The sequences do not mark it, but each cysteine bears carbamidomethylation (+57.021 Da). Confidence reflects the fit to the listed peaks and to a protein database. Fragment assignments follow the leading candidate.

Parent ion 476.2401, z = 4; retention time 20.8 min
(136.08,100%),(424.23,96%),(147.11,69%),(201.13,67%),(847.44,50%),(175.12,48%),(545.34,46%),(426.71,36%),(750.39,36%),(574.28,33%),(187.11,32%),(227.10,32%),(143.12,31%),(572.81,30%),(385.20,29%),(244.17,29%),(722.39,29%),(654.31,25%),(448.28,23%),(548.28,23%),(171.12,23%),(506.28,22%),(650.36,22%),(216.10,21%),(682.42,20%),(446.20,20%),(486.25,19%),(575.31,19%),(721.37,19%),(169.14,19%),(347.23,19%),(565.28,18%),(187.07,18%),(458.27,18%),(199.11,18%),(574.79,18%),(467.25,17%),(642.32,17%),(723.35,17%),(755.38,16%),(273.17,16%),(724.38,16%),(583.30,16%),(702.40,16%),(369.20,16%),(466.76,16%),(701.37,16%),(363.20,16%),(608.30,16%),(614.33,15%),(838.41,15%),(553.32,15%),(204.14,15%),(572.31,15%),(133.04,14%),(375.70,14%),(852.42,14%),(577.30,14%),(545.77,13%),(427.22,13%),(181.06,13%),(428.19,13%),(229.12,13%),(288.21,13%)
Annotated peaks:
y1 175.12
b2 216.10
y3 369.20
y6++ 375.70
y7++ 424.23
int. TEPV 427.22
b4-H2O 428.19
b4 446.20
y14+++ 486.25
y10++ 545.77
y11-H2O++ 565.28
y11++ 574.28
b6 642.32
y6 750.39
b7 755.38
y7 847.44
b9-NH3 852.42
Peptide call: QSTEPVLGGGEPPFHGHR [90%]
Modifications: none | Molecular formula: C83H124N26O26 | Precursor error: +7.0 ppm | Explained intensity: 29% | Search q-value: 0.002 | Protein: Haloacid dehalogenase-like hydrolase domain-containing 5 (HDHD5, Q9BXW7) | Residues: 372-389 | Organism: Homo sapiens | Order not shown by the fragments: Q1-S2, T3-E4, P5-V6, G9-E11, P13-H15, G16-H17

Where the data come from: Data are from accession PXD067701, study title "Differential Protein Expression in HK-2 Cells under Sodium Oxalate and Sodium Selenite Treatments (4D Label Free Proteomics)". The biological source of the sample is Homo sapiens. Proteolysis: trypsin. Fragmentation: HCD; instrument: Q Exactive.